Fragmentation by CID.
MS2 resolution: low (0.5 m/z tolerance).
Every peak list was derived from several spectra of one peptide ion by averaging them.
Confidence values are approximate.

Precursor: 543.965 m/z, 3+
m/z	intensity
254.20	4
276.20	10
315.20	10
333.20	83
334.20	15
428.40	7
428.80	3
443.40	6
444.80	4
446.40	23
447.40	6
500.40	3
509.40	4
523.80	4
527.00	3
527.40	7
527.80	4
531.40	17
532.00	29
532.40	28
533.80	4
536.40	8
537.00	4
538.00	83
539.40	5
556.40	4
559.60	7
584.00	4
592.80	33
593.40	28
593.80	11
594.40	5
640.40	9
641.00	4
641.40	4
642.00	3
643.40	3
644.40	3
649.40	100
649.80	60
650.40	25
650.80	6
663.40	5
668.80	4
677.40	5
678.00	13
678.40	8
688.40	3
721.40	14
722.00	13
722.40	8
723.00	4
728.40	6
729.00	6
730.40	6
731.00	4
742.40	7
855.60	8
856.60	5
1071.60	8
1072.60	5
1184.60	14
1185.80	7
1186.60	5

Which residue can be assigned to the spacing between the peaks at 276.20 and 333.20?
Gap 57.00: glycine (G), residue mass 57.02.

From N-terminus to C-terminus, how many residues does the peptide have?
Residues: 16.

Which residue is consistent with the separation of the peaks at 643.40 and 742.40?
gap=99.00; residue=valine (V); residue mass=99.07

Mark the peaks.
276.20 = y2 +TR, 333.20 = y3 +G, 446.40 = y4 +L, 688.40 = y6 +EI, 444.80 = y8++ +LS, 730.40 = y14++, 443.40 = b5, 643.40 = b7 +EA, 742.40 = b8 +V, 855.60 = b9 +L, 1071.60 = b11 +SE, 536.40 = b11++, 1184.60 = b12 +I, 592.80 = b12++, 649.40 = b13++ +L, 678.00 = b14++ +G, 728.40 = b15++ +T, 315.20 = y3-H2O, 721.40 = y14-H2O++, 640.40 = b13-H2O++, 538.00 = p-H2O+++, 447.40 = y4 isotope, 856.60 = b9 isotope, 1072.60 = b11 isotope

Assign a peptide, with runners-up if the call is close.
GLGTNEAVLSEILGTR - 99%

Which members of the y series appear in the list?
y2, y3, y4, y6, y8 and y14.

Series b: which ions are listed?
b5, b7, b8, b9, b11, b12, b13, b14 and b15.

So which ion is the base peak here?
The identity of the m/z 649.40 peak is b13++: the first 13 residues (GLGTNEAVLSEIL), charge 2+.